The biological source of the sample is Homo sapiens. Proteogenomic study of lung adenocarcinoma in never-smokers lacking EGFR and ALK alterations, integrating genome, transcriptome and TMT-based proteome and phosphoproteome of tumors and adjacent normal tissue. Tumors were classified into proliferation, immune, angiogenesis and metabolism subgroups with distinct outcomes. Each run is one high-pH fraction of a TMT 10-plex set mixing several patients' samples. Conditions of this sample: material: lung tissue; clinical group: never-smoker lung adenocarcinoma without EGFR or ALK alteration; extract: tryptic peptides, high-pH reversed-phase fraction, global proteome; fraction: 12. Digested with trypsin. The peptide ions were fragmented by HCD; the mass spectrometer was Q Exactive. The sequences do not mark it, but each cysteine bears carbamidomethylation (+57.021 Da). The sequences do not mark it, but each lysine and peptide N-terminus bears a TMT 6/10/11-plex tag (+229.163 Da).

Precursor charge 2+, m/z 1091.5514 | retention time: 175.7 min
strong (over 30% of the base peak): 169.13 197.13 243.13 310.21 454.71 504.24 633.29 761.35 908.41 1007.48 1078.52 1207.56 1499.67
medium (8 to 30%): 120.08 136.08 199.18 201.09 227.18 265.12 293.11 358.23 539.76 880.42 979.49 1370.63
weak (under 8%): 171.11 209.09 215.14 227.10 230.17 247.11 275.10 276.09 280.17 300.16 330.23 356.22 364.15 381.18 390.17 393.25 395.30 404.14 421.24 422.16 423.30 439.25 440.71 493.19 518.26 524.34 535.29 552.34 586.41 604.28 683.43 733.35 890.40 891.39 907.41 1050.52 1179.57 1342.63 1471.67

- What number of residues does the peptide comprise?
  16 residues long.

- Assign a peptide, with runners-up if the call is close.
  QCDQFVAEYEPVLIEI [0.99]

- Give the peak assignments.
  908.41 b_5 | 1007.48 b_6 | 197.13 internal PV | 1207.56 b_8 | 761.35 b_4 | 633.29 b_3 | 169.13 internal PV-CO | 1078.52 b_7 | 310.21 internal PVL | 1499.67 b_10 | 243.13 y_2-H2O | 136.08 imm. Y | 1370.63 b_9 | 880.42 a_5 | 293.11 internal EY | 120.08 imm. F | 358.23 b_1 | 199.18 internal LI-CO | 979.49 a_6 | 201.09 internal AE | 227.18 internal LI | 265.12 internal EY-CO | 230.17 tag ion | 1471.67 a_10 | 423.30 internal PVLI | 518.26 b_2 | 1342.63 a_9 | 275.10 internal EY-H2O | 439.25 internal EPVL | 552.34 internal PVLIE | 356.22 y_3-H2O | 364.15 internal AEY | 300.16 internal VAE | 1179.57 a_8 | 733.35 a_4 | 390.17 internal YEP | 227.10 internal EP | 330.23 a_1 | 493.19 internal AEYE | 171.11 internal VA | 209.09 internal EP-H2O | 404.14 internal EYE-H2O | 683.43 y_6 | 1050.52 a_7 | 891.39 b_5-NH3 | 890.40 b_5-H2O | 422.16 internal EYE

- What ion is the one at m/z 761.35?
  At m/z 761.35: b_4, corresponding to the first 4 residues (QCDQ), charge 1+.

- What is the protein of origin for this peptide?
  Prosaposin (PSAP, P07602), residues 450 to 465.